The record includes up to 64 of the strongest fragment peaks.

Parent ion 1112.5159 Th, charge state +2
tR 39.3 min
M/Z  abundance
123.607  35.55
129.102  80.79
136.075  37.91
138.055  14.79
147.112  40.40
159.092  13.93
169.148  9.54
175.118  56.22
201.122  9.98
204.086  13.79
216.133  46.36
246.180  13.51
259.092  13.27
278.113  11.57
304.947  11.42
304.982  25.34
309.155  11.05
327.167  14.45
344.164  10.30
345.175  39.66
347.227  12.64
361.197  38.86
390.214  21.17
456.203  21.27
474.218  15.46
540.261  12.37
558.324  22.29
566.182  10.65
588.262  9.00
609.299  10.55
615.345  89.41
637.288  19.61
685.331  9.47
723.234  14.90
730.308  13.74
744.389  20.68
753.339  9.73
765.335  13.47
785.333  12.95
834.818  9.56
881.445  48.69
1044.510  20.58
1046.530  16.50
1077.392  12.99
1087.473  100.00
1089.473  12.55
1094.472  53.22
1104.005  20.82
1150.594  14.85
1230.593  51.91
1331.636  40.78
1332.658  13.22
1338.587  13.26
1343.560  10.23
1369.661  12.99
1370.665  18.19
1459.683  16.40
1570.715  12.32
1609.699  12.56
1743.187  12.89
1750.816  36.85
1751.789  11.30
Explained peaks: {"147.112": "y1", "347.227": "y3", "558.324": "y5", "615.345": "y6", "744.389": "y7", "881.445": "y8", "1044.510": "y9", "1230.593": "y10", "1331.636": "y11", "1459.683": "y12", "1750.816": "y14", "216.133": "b2", "345.175": "b3", "474.218": "b4", "637.288": "b5", "765.335": "b6", "1609.699": "b12", "129.102": "y1-H2O", "1570.715": "y13-NH3", "327.167": "b3-H2O", "456.203": "b4-H2O", "1104.005": "prec-NH3++", "201.122": "SL internal", "259.092": "EE internal", "136.075": "imm Y", "159.092": "imm W"}
Top hit: SKEEYQQTWYHEGPNSLK - 0.99
Modifications: none
Molecular formula: C99H142N26O33
Cleavages seen: 14 of 17
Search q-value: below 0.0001
From protein: U4/U6 small nuclear ribonucleoprotein Prp4 (Prpf4, Q9DAW6)
Position in protein: 157-174
Species: Mus musculus
Neutral mass: 2223.017 Da
Order taken from the database: S1-K2, P14-N15, S16-L17

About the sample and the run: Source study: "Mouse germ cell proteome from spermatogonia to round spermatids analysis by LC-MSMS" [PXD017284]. This one is from Mus musculus. Proteolysis: trypsin. How were the spectra acquired? On Q Exactive HF, using HCD.